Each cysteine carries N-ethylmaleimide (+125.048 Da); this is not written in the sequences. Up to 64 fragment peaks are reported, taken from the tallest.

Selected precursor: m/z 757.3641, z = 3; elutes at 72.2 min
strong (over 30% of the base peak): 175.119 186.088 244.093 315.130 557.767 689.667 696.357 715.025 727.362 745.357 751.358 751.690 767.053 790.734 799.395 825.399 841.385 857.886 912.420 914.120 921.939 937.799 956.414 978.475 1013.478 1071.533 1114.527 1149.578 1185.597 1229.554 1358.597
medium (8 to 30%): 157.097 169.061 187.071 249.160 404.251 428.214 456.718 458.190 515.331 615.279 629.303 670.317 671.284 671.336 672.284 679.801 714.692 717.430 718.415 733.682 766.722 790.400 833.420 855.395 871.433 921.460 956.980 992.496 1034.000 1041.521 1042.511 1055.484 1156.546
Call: ANQ(deam)IKDQIEDTTSEYEKEK
Chance of being right: 70%
Close rivals: AN(deam)QIKDQIEDTTSEYEKEK [25%]
From protein: Heat shock protein 60A (Hsp60A, O02649) | Location: 367-385 | Taxon: Drosophila melanogaster | Precursor neutral mass: 2269.070 Da
Peak labels (best match): b2-NH3 at 169.061, b2 at 186.088, int NQ(deam) at 244.093, b3 at 315.130, y3 at 404.251, b4 at 428.214, y7++ at 456.718, y9++ at 557.767, y10++ at 615.279, b11++ at 629.303, y11-NH3++ at 671.284, b6 at 671.336, y11++ at 679.801, y5 at 696.357, y18+++ at 733.682, prec-H2O+++ at 751.358, prec-NH3+++ at 751.690, b7 at 799.395, y6 at 825.399, y14++ at 857.886, y15++ at 921.939, y16++ at 978.475, y8 at 1013.478, y17-H2O++ at 1034.000, b9 at 1041.521, y9 at 1114.527, b10 at 1156.546, y10 at 1229.554, y11 at 1358.597

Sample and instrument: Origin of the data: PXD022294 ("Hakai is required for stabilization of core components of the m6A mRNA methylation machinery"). Sampled organism(s): Drosophila melanogaster. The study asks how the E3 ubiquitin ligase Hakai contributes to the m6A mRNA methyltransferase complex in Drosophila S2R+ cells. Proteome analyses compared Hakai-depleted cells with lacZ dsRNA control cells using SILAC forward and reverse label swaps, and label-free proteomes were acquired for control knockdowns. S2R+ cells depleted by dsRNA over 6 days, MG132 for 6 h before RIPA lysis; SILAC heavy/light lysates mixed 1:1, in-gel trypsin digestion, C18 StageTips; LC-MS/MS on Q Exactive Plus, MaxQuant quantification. Experimental condition: strain: S2R+; material: cells; silac mix: Hakai knockdown (heavy) vs lacZ control knockdown (light), forward. Enzyme: trypsin. Fragmentation was carried out by HCD, with Q Exactive Plus as the instrument.